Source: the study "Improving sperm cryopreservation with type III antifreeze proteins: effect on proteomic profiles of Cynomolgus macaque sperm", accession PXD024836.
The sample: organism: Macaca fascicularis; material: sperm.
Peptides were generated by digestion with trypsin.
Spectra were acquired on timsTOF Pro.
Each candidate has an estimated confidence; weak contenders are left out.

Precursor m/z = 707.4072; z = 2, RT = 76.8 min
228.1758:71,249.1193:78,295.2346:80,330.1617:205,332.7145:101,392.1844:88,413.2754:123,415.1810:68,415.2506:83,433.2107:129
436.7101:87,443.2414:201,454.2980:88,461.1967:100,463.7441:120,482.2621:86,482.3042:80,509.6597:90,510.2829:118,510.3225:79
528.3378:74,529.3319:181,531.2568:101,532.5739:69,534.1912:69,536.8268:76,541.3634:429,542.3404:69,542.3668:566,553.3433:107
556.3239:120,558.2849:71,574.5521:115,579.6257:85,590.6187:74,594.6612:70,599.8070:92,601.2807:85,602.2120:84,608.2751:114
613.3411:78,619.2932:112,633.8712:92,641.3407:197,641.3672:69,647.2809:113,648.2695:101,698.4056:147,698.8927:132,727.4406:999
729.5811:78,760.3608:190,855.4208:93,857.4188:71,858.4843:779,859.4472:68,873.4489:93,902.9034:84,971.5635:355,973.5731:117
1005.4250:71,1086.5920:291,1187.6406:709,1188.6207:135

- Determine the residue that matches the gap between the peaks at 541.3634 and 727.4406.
  That is a gap of 186.0772, so it matches tryptophan (W) (residue mass 186.0793).

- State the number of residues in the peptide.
  It contains 12 residues.

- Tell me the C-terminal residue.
  Lysine (K).

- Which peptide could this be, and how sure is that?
  ILTDIMWPIIAK (prob. 0.99)

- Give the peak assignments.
  541.3634 -> y5, 727.4406 -> y6, 858.4843 -> y7, 971.5635 -> y8, 1086.5920 -> y9, 1187.6406 -> y10, 443.2414 -> b4, 556.3239 -> b5, 873.4489 -> b7, 855.4208 -> b7-H2O, 415.2506 -> a4, 698.4056 -> prec-H2O^2+, 698.8927 -> prec-NH3^2+, 330.1617 -> int. LTD

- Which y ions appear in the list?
  y5, y6, y7, y8, y9 and y10.

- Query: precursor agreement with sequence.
  Theoretical m/z 707.4123; mass error -7.3 ppm.

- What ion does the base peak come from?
  The identity of the m/z 727.4406 peak is y6: the last 6 residues (WPIIAK), charge 1+.

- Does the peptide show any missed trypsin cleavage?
  No missed cleavages.